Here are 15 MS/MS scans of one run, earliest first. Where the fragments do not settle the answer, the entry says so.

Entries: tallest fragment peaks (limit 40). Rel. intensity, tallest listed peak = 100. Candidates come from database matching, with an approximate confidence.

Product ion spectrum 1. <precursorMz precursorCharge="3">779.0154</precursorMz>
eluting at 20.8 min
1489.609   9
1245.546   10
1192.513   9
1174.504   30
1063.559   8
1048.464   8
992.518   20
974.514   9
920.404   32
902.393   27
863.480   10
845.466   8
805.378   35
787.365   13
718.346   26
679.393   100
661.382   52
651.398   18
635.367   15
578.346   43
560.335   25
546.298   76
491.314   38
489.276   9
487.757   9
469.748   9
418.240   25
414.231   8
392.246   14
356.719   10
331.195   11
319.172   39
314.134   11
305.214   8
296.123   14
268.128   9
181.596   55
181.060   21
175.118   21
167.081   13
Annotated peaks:
| m/z | ion |
|---|---|
| 175.12 | y1 |
| 319.17 | y3 |
| 418.24 | y4 |
| 489.28 | y5 |
| 546.30 | y6 |
| 718.35 | y8 |
| 805.38 | y9 |
| 920.40 | y10 |
| 1048.46 | y11 |
| 392.25 | b1 |
| 491.31 | b2 |
| 578.35 | b3 |
| 679.39 | b4 |
| 863.48 | b6 |
| 992.52 | b7 |
| 1063.56 | b8 |
| 787.37 | y9-H2O |
| 902.39 | y10-H2O |
| 1174.50 | y13-H3PO4 |
| 1245.55 | y14-H3PO4 |
| 560.34 | b3-H2O |
| 661.38 | b4-H2O |
| 845.47 | b6-H2O |
| 974.51 | b7-H2O |
| 651.40 | a4 |
| 296.12 | PSE-H2O internal |
| 314.13 | PSE internal |
| 305.21 | intact tag |
Putative peptide: (+304.21)-SVSTPSEAGS(+79.97)QDSGDGAVGSR
Assignment confidence: firm
Lower-ranked matches: none close

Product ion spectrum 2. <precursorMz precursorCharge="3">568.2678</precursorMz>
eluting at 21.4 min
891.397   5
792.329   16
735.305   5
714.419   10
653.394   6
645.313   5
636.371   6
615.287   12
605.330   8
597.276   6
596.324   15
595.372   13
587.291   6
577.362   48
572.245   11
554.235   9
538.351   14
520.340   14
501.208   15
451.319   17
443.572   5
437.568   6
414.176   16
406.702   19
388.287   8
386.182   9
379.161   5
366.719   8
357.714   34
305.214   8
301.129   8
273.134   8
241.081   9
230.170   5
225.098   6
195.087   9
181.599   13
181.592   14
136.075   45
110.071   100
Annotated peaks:
| m/z | ion |
|---|---|
| 451.32 | y1 |
| 406.70 | y4^2 |
| 645.31 | y9^2 |
| 414.18 | b3 |
| 501.21 | b4 |
| 572.25 | b5 |
| 735.31 | b6 |
| 792.33 | b7 |
| 891.40 | b8 |
| 520.34 | y2-H3PO4 |
| 577.36 | y3-H3PO4 |
| 714.42 | y4-H3PO4 |
| 357.71 | y4-H3PO4^2 |
| 596.32 | y9-H3PO4^2 |
| 554.24 | b5-H2O |
| 386.18 | a3 |
| 195.09 | HG internal |
| 225.10 | HS internal |
| 273.13 | YH-CO internal |
| 301.13 | YH internal |
| 379.16 | SAYG internal |
| 110.07 | imm(H) |
| 136.08 | imm(Y) |
| 305.21 | intact tag |
Putative peptide: (+42.01)-AYHSAYGVHGS(+79.97)K(+304.21)
Assignment confidence: firm
Lower-ranked matches: none close

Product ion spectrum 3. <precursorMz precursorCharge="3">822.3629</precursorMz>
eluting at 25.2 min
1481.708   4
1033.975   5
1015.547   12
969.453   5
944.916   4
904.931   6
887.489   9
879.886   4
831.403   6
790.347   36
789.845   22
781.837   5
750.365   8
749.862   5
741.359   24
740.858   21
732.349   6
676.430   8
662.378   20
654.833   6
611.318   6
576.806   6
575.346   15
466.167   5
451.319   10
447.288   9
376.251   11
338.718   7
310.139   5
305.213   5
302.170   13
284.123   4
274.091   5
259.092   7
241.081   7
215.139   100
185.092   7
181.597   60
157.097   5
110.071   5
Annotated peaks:
| m/z | ion |
|---|---|
| 215.14 | y2 |
| 302.17 | y3 |
| 790.35 | y7 |
| 376.25 | b1 |
| 447.29 | b2 |
| 575.35 | b3 |
| 662.38 | b4 |
| 887.49 | b6 |
| 1015.55 | b7 |
| 576.81 | b8^2 |
| 789.85 | b12^2 |
| 611.32 | b9-H3PO4^2 |
| 654.83 | b10-H3PO4^2 |
| 740.86 | b12-H3PO4^2 |
| 879.89 | b14-H2O^2 |
| 157.10 | SP-CO internal |
| 185.09 | SP internal |
| 241.08 | EE-H2O internal |
| 259.09 | EE internal |
| 110.07 | imm(H) |
| 305.21 | intact tag |
| 741.36 | b12-H3PO4^2 M+1 |
Putative peptide: (+304.21)-AAQSPQQHS(+79.97)SGDPTEEESPV
Assignment confidence: good
Lower-ranked matches: (+304.21)-AAQSPQQHSS(+79.97)GDPTEEESPV (speculative)
The site of the modification is ambiguous.

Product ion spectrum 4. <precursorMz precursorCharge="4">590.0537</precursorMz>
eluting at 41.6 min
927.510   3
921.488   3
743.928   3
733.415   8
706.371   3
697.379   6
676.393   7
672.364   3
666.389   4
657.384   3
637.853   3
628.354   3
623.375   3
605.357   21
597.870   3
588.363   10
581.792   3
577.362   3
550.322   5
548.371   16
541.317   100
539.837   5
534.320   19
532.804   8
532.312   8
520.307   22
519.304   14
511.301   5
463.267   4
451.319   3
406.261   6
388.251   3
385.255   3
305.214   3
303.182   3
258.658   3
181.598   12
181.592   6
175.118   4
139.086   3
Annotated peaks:
| m/z | ion |
|---|---|
| 451.32 | y1 |
| 548.37 | y2 |
| 406.26 | b1 |
| 534.32 | b2 |
| 605.36 | b3 |
| 676.39 | b4 |
| 733.42 | b5 |
| 539.84 | y7-H3PO4^2 |
| 588.36 | y8-H3PO4^2 |
| 577.36 | a3 |
| 305.21 | intact tag |
Putative peptide: (+304.21)-TQAAGPSS(+79.97)PPRPPT(+79.97)PK(+304.21)
Assignment confidence: fair
Lower-ranked matches: (+304.21)-TQAAGPS(+79.97)SPPRPPT(+79.97)PK(+304.21) (speculative)
The site of the modification is ambiguous.

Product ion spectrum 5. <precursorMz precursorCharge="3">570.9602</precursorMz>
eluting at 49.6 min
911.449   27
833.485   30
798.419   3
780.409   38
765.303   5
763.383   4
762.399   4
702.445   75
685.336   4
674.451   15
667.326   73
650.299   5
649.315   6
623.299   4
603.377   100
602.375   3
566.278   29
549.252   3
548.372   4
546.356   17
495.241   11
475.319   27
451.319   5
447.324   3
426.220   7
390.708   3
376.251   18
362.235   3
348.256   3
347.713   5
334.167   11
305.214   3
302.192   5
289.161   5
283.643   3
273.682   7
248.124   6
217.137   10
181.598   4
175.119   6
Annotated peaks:
| m/z | ion |
|---|---|
| 175.12 | y1 |
| 289.16 | y2 |
| 426.22 | y3 |
| 765.30 | y6 |
| 376.25 | b1 |
| 475.32 | b2 |
| 546.36 | b3 |
| 603.38 | b4 |
| 702.45 | b5 |
| 833.49 | b6 |
| 495.24 | y4-H3PO4 |
| 248.12 | y4-H3PO4^2 |
| 566.28 | y5-H3PO4 |
| 283.64 | y5-H3PO4^2 |
| 667.33 | y6-H3PO4 |
| 334.17 | y6-H3PO4^2 |
| 780.41 | y7-H3PO4 |
| 390.71 | y7-H3PO4^2 |
| 911.45 | y8-H3PO4 |
| 348.26 | a1 |
| 447.32 | a2 |
| 674.45 | a5 |
| 305.21 | intact tag |
Putative peptide: (+304.21)-AVAGVMITAS(+79.97)HNR
Assignment confidence: firm
Lower-ranked matches: none close

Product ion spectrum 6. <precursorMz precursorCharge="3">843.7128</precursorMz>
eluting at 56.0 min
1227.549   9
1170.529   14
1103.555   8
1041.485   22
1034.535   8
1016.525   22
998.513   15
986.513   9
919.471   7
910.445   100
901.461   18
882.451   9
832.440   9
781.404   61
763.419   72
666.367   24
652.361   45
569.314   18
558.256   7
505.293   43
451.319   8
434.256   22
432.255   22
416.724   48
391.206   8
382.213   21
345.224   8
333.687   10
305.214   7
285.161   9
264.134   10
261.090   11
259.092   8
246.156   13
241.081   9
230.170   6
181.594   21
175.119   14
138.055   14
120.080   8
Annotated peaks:
| m/z | ion |
|---|---|
| 175.12 | y1 |
| 246.16 | y2 |
| 345.22 | y3 |
| 432.26 | y4 |
| 569.31 | y5 |
| 285.16 | y5^2 |
| 666.37 | y6 |
| 333.69 | y6^2 |
| 763.42 | y7 |
| 382.21 | y7^2 |
| 434.26 | b1 |
| 505.29 | b2 |
| 652.36 | b3 |
| 781.40 | b4 |
| 910.45 | b5 |
| 1041.49 | b6 |
| 1170.53 | b7 |
| 1227.55 | b8 |
| 832.44 | y8-H3PO4 |
| 416.72 | y8-H3PO4^2 |
| 919.47 | y9-H3PO4 |
| 1016.53 | y10-H3PO4 |
| 1103.56 | y11-H3PO4 |
| 882.45 | a5 |
| 241.08 | EE-H2O internal |
| 259.09 | EE internal |
| 261.09 | EM internal |
| 120.08 | imm(F) |
| 305.21 | intact tag |
Putative peptide: (+304.21)-EAFEEMEGTSPSS(+79.97)PPHSVAR
Assignment confidence: good
Lower-ranked matches: none close

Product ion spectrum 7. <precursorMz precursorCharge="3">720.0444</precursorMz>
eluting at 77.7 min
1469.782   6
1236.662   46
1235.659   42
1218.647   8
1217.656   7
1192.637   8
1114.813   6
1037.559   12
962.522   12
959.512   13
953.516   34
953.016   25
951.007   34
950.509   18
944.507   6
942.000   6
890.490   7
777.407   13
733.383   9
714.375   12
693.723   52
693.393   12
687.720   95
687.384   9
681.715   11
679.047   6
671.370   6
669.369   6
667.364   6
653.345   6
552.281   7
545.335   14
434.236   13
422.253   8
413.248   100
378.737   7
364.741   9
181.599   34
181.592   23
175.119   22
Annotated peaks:
| m/z | ion |
|---|---|
| 175.12 | y1 |
| 434.24 | y4 |
| 777.41 | y7 |
| 890.49 | y8 |
| 1037.56 | y9 |
| 1235.66 | y11 |
| 378.74 | b4^2 |
| 1217.66 | y11-H2O |
| 545.34 | b2-NH3 |
| 413.25 | b5-H3PO4^2 |
| 552.28 | b7-H2O^2 |
| 687.38 | precursor-H3PO4^3 |
| 714.38 | precursor-NH3^3 |
| 1236.66 | y11 M+1 |
Putative peptide: (+304.21)-TRPPS(+79.97)PTFITIESTAR
Assignment confidence: good
Lower-ranked matches: none close

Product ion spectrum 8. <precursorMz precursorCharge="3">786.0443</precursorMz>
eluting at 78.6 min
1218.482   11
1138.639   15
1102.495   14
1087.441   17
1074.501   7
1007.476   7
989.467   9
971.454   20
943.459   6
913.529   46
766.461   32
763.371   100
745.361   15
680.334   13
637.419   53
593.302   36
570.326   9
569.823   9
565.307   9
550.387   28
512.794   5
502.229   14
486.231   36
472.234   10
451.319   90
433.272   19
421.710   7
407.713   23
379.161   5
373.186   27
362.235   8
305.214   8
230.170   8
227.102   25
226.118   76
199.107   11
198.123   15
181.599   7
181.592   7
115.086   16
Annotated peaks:
| m/z | ion |
|---|---|
| 451.32 | y1 |
| 550.39 | y2 |
| 637.42 | y3 |
| 766.46 | y4 |
| 913.53 | y5 |
| 1138.64 | y7 |
| 569.82 | y7^2 |
| 362.24 | b1 |
| 433.27 | b2 |
| 593.30 | b3 |
| 680.33 | b4 |
| 1087.44 | b7 |
| 1218.48 | b8 |
| 763.37 | b5-H3PO4 |
| 989.47 | b7-H3PO4 |
| 565.31 | a3 |
| 198.12 | PQ-CO internal |
| 199.11 | PE-CO internal |
| 226.12 | PQ internal |
| 227.10 | PE internal |
| 373.19 | PQF internal |
| 502.23 | PQFE internal |
| 305.21 | intact tag |
| 570.33 | y7^2 M+1 |
Putative peptide: (+304.21)-GAC(+57.02)ST(+79.97)PEMPQFESVK(+304.21)
Assignment confidence: firm
Lower-ranked matches: none close

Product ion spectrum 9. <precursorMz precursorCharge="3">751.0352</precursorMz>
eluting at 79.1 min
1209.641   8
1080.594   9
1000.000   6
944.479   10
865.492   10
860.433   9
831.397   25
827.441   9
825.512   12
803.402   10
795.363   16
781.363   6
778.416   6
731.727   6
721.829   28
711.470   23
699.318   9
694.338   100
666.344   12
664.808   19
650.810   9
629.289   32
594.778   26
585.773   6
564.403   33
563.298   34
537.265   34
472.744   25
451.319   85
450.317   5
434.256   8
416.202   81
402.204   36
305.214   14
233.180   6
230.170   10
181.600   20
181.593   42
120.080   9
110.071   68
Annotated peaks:
| m/z | ion |
|---|---|
| 451.32 | y1 |
| 564.40 | y2 |
| 711.47 | y3 |
| 825.51 | y4 |
| 434.26 | b1 |
| 563.30 | b2 |
| 694.34 | b3 |
| 831.40 | b4 |
| 416.20 | b4^2 |
| 944.48 | b5 |
| 472.74 | b5^2 |
| 537.27 | b6^2 |
| 594.78 | b7^2 |
| 1080.59 | y7-H3PO4 |
| 1209.64 | y8-H3PO4 |
| 860.43 | y12-H3PO4^2 |
| 585.77 | b7-H2O^2 |
| 629.29 | b8-H3PO4^2 |
| 664.81 | b9-H3PO4^2 |
| 721.83 | b10-H3PO4^2 |
| 795.36 | b11-H3PO4^2 |
| 666.34 | a3 |
| 803.40 | a4 |
| 110.07 | imm(H) |
| 120.08 | imm(F) |
| 305.21 | intact tag |
Putative peptide: (+304.21)-EEMHLEDS(+79.97)ANFIK(+304.21)
Assignment confidence: firm
Lower-ranked matches: none close

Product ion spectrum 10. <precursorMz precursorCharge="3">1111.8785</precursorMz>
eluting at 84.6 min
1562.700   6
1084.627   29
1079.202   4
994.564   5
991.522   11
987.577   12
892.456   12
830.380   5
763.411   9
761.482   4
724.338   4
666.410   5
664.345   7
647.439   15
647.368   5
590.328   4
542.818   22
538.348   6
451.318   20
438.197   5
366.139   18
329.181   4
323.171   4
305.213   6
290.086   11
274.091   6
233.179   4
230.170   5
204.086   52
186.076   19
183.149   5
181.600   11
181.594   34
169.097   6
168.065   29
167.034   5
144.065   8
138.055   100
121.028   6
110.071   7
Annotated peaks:
| m/z | ion |
|---|---|
| 451.32 | y1 |
| 647.44 | y3 |
| 761.48 | y4 |
| 987.58 | y6 |
| 1084.63 | y7 |
| 542.82 | y7^2 |
| 664.35 | b3 |
| 763.41 | b4 |
| 892.46 | b5 |
| 991.52 | b6 |
| 1562.70 | b11-H3PO4 |
| 438.20 | PPEN internal |
| 590.33 | PILEH internal |
| 110.07 | imm(H) |
| 305.21 | intact tag |
Putative peptide: (+304.21)-TEEVEVES(+79.97)EEDPILEHPPENPVK(+304.21)
Assignment confidence: good
Lower-ranked matches: none close

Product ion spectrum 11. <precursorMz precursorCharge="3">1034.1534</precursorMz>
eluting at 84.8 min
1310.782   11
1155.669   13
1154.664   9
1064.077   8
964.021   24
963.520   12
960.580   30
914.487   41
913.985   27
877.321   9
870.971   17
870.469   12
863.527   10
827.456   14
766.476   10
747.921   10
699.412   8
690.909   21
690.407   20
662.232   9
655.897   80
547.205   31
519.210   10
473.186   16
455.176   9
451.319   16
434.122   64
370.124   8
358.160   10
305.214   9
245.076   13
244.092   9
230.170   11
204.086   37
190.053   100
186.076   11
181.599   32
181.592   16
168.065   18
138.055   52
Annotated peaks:
| m/z | ion |
|---|---|
| 451.32 | y1 |
| 766.48 | y4 |
| 863.53 | y5 |
| 960.58 | y6 |
| 1310.78 | y9 |
| 655.90 | y9^2 |
| 190.05 | b1 |
| 434.12 | b3 |
| 547.21 | b4 |
| 662.23 | b5 |
| 877.32 | b7 |
| 690.41 | y10-H3PO4^2 |
| 747.92 | y11-H3PO4^2 |
| 870.47 | y14-H3PO4^2 |
| 913.99 | y15-H3PO4^2 |
| 963.52 | y16-H3PO4^2 |
| 370.12 | b3-CH4SO |
| 519.21 | a4 |
| 244.09 | DQ internal |
| 245.08 | ED internal |
| 358.16 | EDI internal |
| 473.19 | EDID internal |
| 305.21 | intact tag |
| 690.91 | y10-H3PO4^2 M+1 |
| 870.97 | y14-H3PO4^2 M+1 |
| 914.49 | y15-H3PO4^2 M+1 |
| 964.02 | y16-H3PO4^2 M+1 |
Putative peptide: (+42.01)-M(+15.99)EDIDQSSLVSSSADS(+79.97)PPRPPPAFK(+304.21)
Assignment confidence: good
Lower-ranked matches: none close

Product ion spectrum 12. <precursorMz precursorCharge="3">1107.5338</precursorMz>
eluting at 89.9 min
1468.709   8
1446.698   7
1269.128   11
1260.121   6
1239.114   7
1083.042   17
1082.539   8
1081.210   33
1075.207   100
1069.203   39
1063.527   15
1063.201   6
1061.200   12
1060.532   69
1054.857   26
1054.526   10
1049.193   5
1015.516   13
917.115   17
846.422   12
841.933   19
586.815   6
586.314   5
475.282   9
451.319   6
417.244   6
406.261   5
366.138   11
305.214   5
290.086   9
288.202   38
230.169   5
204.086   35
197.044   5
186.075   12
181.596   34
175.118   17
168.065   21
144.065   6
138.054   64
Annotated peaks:
| m/z | ion |
|---|---|
| 175.12 | y1 |
| 288.20 | y2 |
| 417.24 | y3 |
| 1015.52 | y8 |
| 586.31 | y9^2 |
| 841.93 | y13^2 |
| 1082.54 | y18^2 |
| 406.26 | b1 |
| 1260.12 | y21-NH3^2 |
| 475.28 | b2-H3PO4 |
| 305.21 | intact tag |
| 586.82 | y9^2 M+1 |
| 1083.04 | y18^2 M+1 |
Putative peptide: (+304.21)-TS(+79.97)PDSERPPASEPVWERPWSVEEIR
Assignment confidence: fair
Lower-ranked matches: (+304.21)-TSPDS(+79.97)ERPPASEPVWERPWSVEEIR (speculative)
The site of the modification is ambiguous.

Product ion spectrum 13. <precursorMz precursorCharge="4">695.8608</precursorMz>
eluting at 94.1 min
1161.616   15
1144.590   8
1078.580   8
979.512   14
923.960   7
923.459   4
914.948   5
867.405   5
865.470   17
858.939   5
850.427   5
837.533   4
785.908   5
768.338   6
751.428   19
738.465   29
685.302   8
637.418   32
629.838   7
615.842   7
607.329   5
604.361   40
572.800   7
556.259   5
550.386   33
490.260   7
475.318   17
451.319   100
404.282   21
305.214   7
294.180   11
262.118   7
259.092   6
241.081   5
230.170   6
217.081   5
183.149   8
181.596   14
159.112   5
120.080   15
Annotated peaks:
| m/z | ion |
|---|---|
| 451.32 | y1 |
| 550.39 | y2 |
| 637.42 | y3 |
| 738.47 | y4 |
| 837.53 | y5 |
| 404.28 | b1 |
| 475.32 | b2 |
| 604.36 | b3 |
| 751.43 | b4 |
| 865.47 | b5 |
| 979.51 | b6 |
| 1078.58 | b7 |
| 1161.62 | b8-H3PO4 |
| 217.08 | SE internal |
| 241.08 | EE-H2O internal |
| 259.09 | EE internal |
| 262.12 | FN internal |
| 556.26 | PLSEE internal |
| 685.30 | PLSEEE internal |
| 120.08 | imm(F) |
| 305.21 | intact tag |
Putative peptide: (+304.21)-VAEFNNVT(+79.97)PLSEEEVTSVK(+304.21)
Assignment confidence: good
Lower-ranked matches: (+304.21)-VAEFNNVTPLS(+79.97)EEEVTSVK(+304.21) (speculative)
The site of the modification is ambiguous.

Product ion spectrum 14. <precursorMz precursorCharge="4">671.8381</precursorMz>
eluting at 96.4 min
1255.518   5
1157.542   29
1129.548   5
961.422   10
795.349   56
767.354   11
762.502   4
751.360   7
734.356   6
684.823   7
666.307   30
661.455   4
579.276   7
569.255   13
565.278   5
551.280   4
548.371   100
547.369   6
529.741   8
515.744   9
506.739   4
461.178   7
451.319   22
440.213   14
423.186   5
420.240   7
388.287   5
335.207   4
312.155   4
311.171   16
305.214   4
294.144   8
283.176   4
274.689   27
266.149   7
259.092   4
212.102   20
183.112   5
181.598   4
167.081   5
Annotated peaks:
| m/z | ion |
|---|---|
| 451.32 | y1 |
| 548.37 | y2 |
| 274.69 | y2^2 |
| 661.46 | y3 |
| 762.50 | y4 |
| 420.24 | b1 |
| 551.28 | b2 |
| 666.31 | b3 |
| 795.35 | b4 |
| 1255.52 | b8 |
| 961.42 | b6-H3PO4 |
| 1157.54 | b8-H3PO4 |
| 767.35 | a4 |
| 212.10 | PN internal |
| 259.09 | EE internal |
| 311.17 | VPN internal |
| 440.21 | PNVE internal |
| 461.18 | PS(+79.97)PV internal |
| 569.26 | PNVEE internal |
| 305.21 | intact tag |
Putative peptide: (+304.21)-DMDEPS(+79.97)PVPNVEEVTLPK(+304.21)
Assignment confidence: firm
Lower-ranked matches: none close

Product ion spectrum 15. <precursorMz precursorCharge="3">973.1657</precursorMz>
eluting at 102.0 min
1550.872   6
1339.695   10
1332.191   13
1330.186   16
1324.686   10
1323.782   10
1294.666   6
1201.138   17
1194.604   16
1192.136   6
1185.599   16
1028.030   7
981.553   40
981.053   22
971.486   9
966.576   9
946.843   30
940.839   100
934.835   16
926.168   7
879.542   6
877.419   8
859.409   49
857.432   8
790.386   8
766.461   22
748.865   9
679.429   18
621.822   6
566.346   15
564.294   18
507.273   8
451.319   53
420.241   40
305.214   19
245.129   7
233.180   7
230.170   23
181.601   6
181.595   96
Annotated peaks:
| m/z | ion |
|---|---|
| 451.32 | y1 |
| 566.35 | y2 |
| 679.43 | y3 |
| 766.46 | y4 |
| 879.54 | y5 |
| 966.58 | y6 |
| 1323.78 | y9 |
| 981.05 | y15^2 |
| 420.24 | b1 |
| 507.27 | b2 |
| 564.29 | b3 |
| 790.39 | b5 |
| 859.41 | b6-H3PO4 |
| 748.87 | b12-H3PO4^2 |
| 305.21 | intact tag |
| 981.55 | y15^2 M+1 |
Putative peptide: (+304.21)-DSGPES(+79.97)PGRTPEPFLSLSLDK(+304.21)
Assignment confidence: good
Lower-ranked matches: (+304.21)-DSGPESPGRT(+79.97)PEPFLSLSLDK(+304.21) (speculative)
The site of the modification is ambiguous.

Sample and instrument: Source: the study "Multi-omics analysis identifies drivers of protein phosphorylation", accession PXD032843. The sample is from Mus musculus. The digestion used trypsin. Fragmentation mode: HCD.